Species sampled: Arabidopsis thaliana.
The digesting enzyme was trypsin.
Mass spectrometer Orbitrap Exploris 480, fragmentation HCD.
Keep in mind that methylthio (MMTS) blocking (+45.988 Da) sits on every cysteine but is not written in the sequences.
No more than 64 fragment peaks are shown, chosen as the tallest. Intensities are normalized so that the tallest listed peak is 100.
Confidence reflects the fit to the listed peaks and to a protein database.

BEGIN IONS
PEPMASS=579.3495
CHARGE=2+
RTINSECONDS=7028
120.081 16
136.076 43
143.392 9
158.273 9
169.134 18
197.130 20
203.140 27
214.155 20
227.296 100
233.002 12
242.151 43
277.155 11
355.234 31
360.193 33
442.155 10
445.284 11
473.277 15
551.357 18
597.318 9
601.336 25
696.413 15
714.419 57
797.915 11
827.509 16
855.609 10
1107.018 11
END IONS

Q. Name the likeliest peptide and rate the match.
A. QLLPVYIQIA
Confidence in the match: 0.99

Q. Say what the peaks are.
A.
136.076,imm(Y)
169.134,int PV-CO
197.130,int PV
203.140,y2
214.155,a2
242.151,b2
277.155,int YI
355.234,b3
360.193,int PVY
473.277,int LPVY
551.357,b5
601.336,int PVYIQ
696.413,b6-H2O
714.419,b6
827.509,b7

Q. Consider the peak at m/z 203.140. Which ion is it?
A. The identity of the m/z 203.140 peak is y2: the last 2 residues (IA), charge 1+.

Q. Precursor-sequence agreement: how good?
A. The calculated value is m/z 579.3501, and the resulting error is -1.0 ppm.